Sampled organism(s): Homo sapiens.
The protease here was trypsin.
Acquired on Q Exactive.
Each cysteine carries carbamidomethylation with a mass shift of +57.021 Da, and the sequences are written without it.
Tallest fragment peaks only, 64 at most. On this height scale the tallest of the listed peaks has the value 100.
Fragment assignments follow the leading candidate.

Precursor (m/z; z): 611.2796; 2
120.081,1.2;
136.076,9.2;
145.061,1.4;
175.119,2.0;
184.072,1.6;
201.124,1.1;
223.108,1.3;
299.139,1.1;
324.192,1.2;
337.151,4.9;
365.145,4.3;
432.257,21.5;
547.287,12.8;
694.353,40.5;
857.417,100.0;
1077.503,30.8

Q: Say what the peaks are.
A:
ion	m/z
y1 +R	175.119
y4 +GIS	432.257
y5 +D	547.287
y6 +F	694.353
y7 +Y	857.417
y9 +GY	1077.503
b1 +[Carbamyl]-T	145.061
b3 +GY	365.145
b2-H2O	184.072
a3	337.151
internal IS	201.124
imm. F	120.081
imm. Y	136.076

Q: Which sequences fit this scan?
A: [Carbamyl]-TGYYFDGISR 0.90

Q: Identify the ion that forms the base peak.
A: Peak m/z 857.417 -> y7: the last 7 residues (YFDGISR), charge 1+.

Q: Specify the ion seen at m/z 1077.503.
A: Ion: y9. m/z: 1077.503. Corresponds to the last 9 residues (GYYFDGISR), charge 1+.